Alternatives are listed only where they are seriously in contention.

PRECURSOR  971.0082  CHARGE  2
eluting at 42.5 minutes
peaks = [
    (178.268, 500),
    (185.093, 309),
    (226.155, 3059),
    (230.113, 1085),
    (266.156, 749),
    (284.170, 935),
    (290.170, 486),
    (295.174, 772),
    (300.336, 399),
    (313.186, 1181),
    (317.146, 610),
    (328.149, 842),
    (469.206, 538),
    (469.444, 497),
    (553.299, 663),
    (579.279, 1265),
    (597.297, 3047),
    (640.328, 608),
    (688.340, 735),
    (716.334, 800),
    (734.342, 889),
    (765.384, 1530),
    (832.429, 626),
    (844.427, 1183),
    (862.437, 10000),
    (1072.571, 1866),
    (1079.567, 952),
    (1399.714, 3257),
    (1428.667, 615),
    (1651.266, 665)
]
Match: TQSPKPETPLPPAPSEHK (confidence 90%)
Chemical formula: C86H137N23O28
Calculated monoisotopic mass: 1940.0003 Da
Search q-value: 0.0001
Measured neutral mass: 1940.002 Da
Order taken from the database: T1-Q2, P4-K5, P6-T8, P9-L10, P12-A13, P14-E16, H17-K18
Marked peaks: 284.17 y2, 597.30 y5, 765.38 y7, 862.44 y8, 1072.57 y10, 1399.71 y13, 230.11 b2, 317.15 b3, 1079.57 b10, 844.43 y8-H2O, 185.09 SP internal, 226.16 PK internal, 295.17 SPK-H2O internal, 313.19 SPK internal, 328.15 PET internal, 553.30 PKPET internal

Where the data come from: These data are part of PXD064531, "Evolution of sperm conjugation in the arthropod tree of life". Sample conditions: organism: Cuerna striata; material: spermatostyles (pooled from several males); extract: SDS-PAGE gel slice, in-gel tryptic digest; fraction: gel slice 2. The protease used was trypsin. Note that the instrument was Orbitrap Fusion Lumos.